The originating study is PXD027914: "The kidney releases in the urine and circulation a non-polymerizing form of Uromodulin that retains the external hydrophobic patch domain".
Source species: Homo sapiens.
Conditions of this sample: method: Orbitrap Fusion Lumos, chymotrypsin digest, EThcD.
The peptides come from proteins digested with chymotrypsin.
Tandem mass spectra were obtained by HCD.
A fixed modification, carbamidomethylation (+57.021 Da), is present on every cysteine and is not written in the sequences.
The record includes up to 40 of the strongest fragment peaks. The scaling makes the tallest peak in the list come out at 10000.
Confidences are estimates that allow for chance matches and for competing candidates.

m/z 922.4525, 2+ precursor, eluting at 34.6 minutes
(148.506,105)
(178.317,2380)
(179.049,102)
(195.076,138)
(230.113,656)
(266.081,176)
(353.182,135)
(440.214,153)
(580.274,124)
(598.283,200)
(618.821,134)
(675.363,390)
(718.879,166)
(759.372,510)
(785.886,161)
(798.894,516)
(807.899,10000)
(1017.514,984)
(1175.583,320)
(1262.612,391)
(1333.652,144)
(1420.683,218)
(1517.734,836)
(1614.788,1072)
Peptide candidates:
1) TQPPSASGTPGQRVTISC, confident
PTMs: only the fixed ones
Formula: C75H126N24O28S
Precursor error: +0.6 ppm
Explained intensity: 81%
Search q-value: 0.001
Precursor neutral mass: 1842.890 Da
Residues whose order the peaks leave open: T1-Q2, G8-T9, P10-I16
What each peak is:
179.049,y1
230.113,b2
266.081,y2
353.182,internal PPSA
440.214,internal PPSAS
759.372,y15^2
798.894,y16-18^2
807.899,y16^2
1017.514,y9
1175.583,y11
1262.612,y12
1333.652,y13
1420.683,y14
1517.734,y15
1614.788,y16